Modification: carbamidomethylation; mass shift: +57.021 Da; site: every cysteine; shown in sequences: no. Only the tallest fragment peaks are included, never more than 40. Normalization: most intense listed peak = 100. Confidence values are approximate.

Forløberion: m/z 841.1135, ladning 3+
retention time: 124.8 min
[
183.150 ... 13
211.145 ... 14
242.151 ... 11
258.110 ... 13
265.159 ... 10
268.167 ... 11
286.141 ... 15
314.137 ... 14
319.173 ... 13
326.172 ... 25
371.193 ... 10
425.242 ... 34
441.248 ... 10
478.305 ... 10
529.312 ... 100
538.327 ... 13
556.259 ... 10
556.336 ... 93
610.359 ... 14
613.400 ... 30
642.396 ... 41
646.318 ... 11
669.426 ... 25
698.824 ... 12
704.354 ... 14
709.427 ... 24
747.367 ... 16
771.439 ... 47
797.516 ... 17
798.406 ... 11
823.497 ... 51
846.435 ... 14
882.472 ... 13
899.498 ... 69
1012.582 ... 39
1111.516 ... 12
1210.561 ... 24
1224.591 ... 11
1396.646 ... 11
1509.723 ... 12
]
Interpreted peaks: {"319.173": "y3", "529.312": "y5", "265.159": "y5 2+", "642.396": "y6", "771.439": "y7", "899.498": "y8", "1012.582": "y9", "286.141": "b3", "1210.561": "b11", "1396.646": "b12", "698.824": "b12 2+", "1509.723": "b13", "882.472": "y8-NH3", "441.248": "y8-H2O 2+", "183.150": "int LP-CO", "211.145": "int LP", "242.151": "int IQ", "258.110": "int QE", "268.167": "int GLP", "314.137": "int PDT", "326.172": "int LPD", "371.193": "int IQE"}
Proposed peptide: DGLPDTPKQEEWLIQELPIGSR 90%
Theoretical neutral mass: 2520.2860 Da; Mass error: +12.9 ppm; Explained intensity: 56%; Bond coverage: 9 of 21; Organism: Nematostella vectensis

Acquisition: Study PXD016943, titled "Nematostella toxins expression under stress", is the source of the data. Origin (species): Nematostella vectensis. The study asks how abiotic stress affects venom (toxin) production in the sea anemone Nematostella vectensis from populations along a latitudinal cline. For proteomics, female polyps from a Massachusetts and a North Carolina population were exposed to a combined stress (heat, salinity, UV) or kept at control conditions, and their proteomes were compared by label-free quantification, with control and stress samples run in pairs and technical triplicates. Peptides were generated by digestion with trypsin. Fragmentation was carried out by HCD, with Q Exactive as the instrument.